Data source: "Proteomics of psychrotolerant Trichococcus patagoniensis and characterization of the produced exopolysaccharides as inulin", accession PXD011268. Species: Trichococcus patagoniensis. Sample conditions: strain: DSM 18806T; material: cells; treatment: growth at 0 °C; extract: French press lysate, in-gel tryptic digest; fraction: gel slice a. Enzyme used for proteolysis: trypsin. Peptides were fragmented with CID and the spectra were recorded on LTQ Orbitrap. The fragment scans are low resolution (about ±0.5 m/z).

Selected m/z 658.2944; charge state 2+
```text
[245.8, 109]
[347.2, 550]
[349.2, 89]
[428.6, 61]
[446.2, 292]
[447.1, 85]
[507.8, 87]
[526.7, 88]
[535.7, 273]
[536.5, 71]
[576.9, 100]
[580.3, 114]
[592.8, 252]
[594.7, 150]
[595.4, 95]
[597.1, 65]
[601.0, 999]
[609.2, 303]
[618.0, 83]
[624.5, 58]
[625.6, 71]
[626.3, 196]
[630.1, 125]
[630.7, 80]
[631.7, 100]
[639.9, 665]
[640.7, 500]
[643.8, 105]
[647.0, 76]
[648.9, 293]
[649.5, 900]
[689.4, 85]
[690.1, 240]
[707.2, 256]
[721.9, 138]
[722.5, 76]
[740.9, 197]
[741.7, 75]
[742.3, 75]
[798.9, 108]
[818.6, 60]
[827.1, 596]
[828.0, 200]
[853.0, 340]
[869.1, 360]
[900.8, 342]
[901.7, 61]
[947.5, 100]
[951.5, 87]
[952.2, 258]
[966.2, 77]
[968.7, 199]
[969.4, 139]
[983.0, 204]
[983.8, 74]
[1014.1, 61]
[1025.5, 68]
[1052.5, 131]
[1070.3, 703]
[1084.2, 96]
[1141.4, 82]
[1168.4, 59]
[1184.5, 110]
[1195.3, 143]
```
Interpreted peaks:
347.2,y3 +GDR
446.2,y4 +V
609.2,y5 +Y
722.5,y6 +I
869.1,y7 +M[Oxidation]
1070.3,y9 +SN
535.7,y9++
1184.5,y10 +N
592.8,y10++
245.8,b2 +MN
707.2,b6
969.4,b8 +YV
1141.4,b10 +GD
966.2,y8-NH3
1052.5,y9-H2O
690.1,b6-NH3
952.2,b8-NH3
649.5,p-H2O++
Assignment: MNSNM[Oxidation]IYVGDR
ID confidence: secure
Other candidates: -
Mods: oxidation on M5; Chemical formula: C53H86N16O19S2; Error: +3.5 ppm; Bonds covered: 8 of 10; Source protein: Peptidoglycan hydrolase (C8U37_109147, A0A2T5IKN3); Protein's organism: Trichococcus patagoniensis; Residues the ladder does not order: S3-N4, G9-D10